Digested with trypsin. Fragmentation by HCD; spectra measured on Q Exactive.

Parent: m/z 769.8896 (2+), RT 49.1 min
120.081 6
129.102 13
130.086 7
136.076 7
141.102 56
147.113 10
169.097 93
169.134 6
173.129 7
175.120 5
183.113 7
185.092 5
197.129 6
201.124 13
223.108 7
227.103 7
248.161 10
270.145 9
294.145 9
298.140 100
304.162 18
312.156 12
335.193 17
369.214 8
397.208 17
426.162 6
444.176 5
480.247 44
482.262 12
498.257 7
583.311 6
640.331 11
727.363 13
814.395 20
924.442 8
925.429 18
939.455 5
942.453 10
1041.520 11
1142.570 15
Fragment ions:
120.081: immonium F
129.102: y1-H2O
130.086: y1-NH3
141.102: a2
147.113: y1
169.097: b2
173.129: int VT-CO
183.113: int VT-H2O
201.124: int VT
248.161: y2
270.145: a3
298.140: b3
335.193: y3
369.214: a4
397.208: b4
480.247: b5-H2O
482.262: y4
498.257: b5
583.311: y5
640.331: y6
727.363: y7
814.395: y8
924.442: y9-H2O
925.429: y9-NH3
942.453: y9
1041.520: y10
1142.570: y11
Likeliest peptide: [Delta:H(2)C(2)]-AAEVTVQSSGTFSTK
Probability: 0.90
Modified residues: an acetaldehyde adduct on the N-terminus
Monoisotopic mass: 1537.7624 Da
Mass error: +1.5 ppm
Intensity explained: 85%
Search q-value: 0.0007
Order not fixed by the main ion series: A1-A2